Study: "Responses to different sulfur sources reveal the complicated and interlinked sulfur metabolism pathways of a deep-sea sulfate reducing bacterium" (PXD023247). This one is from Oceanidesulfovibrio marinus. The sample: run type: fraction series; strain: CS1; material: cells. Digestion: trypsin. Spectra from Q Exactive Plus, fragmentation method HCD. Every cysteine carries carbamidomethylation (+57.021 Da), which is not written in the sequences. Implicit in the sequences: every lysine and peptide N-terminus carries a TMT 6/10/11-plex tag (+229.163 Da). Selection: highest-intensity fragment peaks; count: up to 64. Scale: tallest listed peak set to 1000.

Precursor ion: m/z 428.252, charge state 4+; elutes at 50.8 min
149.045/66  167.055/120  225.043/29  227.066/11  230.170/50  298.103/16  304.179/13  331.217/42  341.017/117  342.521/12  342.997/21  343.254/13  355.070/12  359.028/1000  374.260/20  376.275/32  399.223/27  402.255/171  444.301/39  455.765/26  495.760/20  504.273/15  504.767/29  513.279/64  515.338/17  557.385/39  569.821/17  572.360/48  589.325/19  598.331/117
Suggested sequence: TAIGLDAILAQK, carrying a calcium ion in place of two protons (+37.947 Da) at an undetermined site [0.90]
Protein's organism: Oceanidesulfovibrio marinus; Neutral mass: 1708.979 Da
Identified fragments: 402.255 is b2; 598.331 is y9 2+; 513.279 is y7 2+; 230.170 is whole tag; 572.360 is b4; 331.217 is b1; 376.275 is y1; 504.767 is y7-NH3 2+; 374.260 is a2; 589.325 is y9-H2O 2+; 569.821 is y8 2+; 515.338 is b3; 504.273 is y7-H2O 2+